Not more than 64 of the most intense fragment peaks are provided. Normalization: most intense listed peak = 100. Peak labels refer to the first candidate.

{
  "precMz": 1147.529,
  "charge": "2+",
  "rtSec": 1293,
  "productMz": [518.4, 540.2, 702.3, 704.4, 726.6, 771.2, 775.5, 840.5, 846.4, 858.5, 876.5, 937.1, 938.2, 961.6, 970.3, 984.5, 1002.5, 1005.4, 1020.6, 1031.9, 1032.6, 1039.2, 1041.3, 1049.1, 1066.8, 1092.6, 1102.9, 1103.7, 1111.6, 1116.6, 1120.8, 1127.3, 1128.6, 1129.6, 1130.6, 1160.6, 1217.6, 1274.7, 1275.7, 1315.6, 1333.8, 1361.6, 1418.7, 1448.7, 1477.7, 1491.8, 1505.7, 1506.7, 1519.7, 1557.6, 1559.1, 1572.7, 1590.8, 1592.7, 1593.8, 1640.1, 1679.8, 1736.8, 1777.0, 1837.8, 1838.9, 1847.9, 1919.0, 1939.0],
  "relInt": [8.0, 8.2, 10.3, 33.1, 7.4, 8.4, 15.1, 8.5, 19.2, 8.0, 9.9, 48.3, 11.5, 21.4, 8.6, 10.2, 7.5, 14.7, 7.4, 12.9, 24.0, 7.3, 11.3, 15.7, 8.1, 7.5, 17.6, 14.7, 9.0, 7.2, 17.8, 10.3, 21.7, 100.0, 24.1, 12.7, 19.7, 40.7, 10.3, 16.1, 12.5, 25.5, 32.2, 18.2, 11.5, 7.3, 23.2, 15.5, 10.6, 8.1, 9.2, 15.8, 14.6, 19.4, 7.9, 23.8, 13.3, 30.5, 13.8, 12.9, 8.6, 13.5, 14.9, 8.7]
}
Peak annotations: 518.4: y6; 704.4: y8 +GE; 775.5: y9 +A; 846.4: y10 +A; 961.6: y11 +D; 1032.6: y12 +A; 1160.6: y14 +GA; 1217.6: y15 +G; 1274.7: y16 +G; 1361.6: y17 +S; 1418.7: y18 +G; 1505.7: y19 +S; 1592.7: y20 +S; 1679.8: y21 +S; 840.5: y21²⁺; 1736.8: y22 +G; 1837.8: y23 +T; 1939.0: y24 +T; 970.3: y24²⁺; 1005.4: y25²⁺ +A; 702.3: b9; 876.5: b11 +SS; 1020.6: b13 +GS; 1448.7: b19; 1519.7: b20 +A; 1590.8: b21 +A; 1847.9: b24 +GEA; 1919.0: b25 +A; 540.2: b7-H2O; 858.5: b11-H2O; 1002.5: b13-H2O; 1116.6: b15-H2O; 1315.6: b18-H2O; 1572.7: b21-H2O; 1491.8: a20; 1275.7: y16 13C; 1506.7: y19 13C; 1593.8: y20 13C; 1838.9: y23 13C
Ranked matches:
- AAAAATTGSSSGSGGGAADAAGEAATGAK (prob. 0.99)
Modifications: none | Formula: C89H148N30O41 | Calculated mass: 2293.0418 Da | Matched intensity: 58% | Backbone bonds with an ion: 20 of 28 | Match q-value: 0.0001 | Order not shown by the fragments: G16-A17, G22-E23, T26-K29

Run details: Species of origin: Chlamydomonas reinhardtii. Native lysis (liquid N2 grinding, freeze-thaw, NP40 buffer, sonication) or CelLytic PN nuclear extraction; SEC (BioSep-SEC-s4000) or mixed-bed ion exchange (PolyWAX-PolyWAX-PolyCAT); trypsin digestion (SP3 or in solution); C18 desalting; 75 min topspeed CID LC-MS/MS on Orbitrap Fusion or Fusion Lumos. Conditions of this sample: run type: fraction series; material: whole cells; fraction: 50. enzyme=trypsin. Fragmentation technique: CID. The fragment scans are low resolution (about ±0.5 m/z).